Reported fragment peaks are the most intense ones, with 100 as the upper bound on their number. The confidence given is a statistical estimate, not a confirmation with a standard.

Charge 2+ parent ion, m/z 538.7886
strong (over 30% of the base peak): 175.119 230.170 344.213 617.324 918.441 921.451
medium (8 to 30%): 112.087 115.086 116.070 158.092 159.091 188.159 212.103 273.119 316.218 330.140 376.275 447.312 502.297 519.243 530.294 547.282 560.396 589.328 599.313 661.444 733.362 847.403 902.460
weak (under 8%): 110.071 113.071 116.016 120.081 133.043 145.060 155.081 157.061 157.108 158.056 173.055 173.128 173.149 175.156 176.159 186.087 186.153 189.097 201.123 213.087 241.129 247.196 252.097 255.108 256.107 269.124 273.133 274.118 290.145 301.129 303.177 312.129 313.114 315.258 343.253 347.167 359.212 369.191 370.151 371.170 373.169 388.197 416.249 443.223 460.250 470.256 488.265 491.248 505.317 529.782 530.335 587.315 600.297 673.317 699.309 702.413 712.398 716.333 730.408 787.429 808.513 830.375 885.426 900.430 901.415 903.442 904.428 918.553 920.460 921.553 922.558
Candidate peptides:
  [TMT6plex]-NWSIGDR (prob. 99%)
Modifications: a TMT 6/10/11-plex tag on the N-terminus
Formula: C44[13C]4H74N13[15N]O14
Calculated mass: 1075.5613 Da
Intensity explained: 55%
Bonds covered: 6 of 6
Protein match: BRWD3 (BRWD3, Q9VC96)
Location: 1114-1120
Taxon: Drosophila melanogaster
Residues the ladder does not order: none
Peak labels: 175.12 = y(1); 230.17 = whole tag; 617.32 = b(3); 344.21 = b(1); 158.09 = y(1)-NH3; 330.14 = y(3)-NH3; 530.29 = b(2); 502.30 = a(2); 733.36 = y(6); 159.09 = W immonium; 112.09 = R-NH3 immonium; 902.46 = b(6); 547.28 = y(5); 599.31 = b(3)-H2O; 273.12 = y(2)-NH3; 316.22 = a(1); 589.33 = a(3); 730.41 = b(4); 347.17 = y(3); 787.43 = b(5); 460.25 = y(4); 702.41 = a(4); 443.22 = y(4)-NH3; 529.78 = precursor-H2O^2+; 173.13 = int SI-CO; 274.12 = int WS; 173.06 = int GD; 600.30 = b(3)-NH3; 201.12 = int SI; 256.11 = int WS-H2O; 712.40 = b(4)-H2O; 145.06 = int GD-CO; 716.33 = y(6)-NH3; 885.43 = b(6)-NH3; 157.11 = y(1)-H2O; 290.15 = y(2); 373.17 = int SIGD

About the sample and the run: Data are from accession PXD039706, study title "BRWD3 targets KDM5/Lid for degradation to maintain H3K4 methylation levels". The origin of the sample is Drosophila melanogaster. Sample details: material: embryos; time: 18-24 h after egg laying; extract: anti-HA immunoprecipitation; mixed conditions: BRWD3-HA IP and Oregon-R control IP, 3 replicates each. The digesting enzyme was trypsin. Instrument = Orbitrap Fusion; fragmentation = HCD.